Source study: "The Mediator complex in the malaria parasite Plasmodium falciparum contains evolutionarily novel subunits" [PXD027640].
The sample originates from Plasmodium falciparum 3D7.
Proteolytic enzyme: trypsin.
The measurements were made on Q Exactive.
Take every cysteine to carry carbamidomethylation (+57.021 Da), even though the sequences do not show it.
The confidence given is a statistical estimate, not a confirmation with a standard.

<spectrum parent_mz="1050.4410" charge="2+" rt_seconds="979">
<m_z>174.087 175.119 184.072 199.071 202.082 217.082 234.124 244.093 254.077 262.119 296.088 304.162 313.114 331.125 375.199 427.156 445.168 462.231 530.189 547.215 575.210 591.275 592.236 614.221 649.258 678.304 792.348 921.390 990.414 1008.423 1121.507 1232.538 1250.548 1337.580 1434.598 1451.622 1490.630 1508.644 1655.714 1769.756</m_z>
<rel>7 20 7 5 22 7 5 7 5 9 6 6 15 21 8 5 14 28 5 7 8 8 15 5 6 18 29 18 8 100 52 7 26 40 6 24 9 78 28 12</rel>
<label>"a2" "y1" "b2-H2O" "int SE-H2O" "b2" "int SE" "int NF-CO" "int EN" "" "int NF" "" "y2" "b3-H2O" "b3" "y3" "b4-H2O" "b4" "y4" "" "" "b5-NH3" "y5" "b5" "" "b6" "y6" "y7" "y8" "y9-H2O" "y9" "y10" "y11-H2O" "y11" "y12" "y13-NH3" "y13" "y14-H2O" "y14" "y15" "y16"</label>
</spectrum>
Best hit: NSENFGNSEISENSESAER
ID confidence: confident
Modified residues: none; Molecular formula: C82H126N26O39; Calculated mass: 2098.8675 Da; Precursor mass error: -0.0 ppm; Explained intensity: 96%; Source protein: DnaJ protein, putative (PF3D7_1473200, Q8IKA6); Position in protein: 144-162; Species: Plasmodium falciparum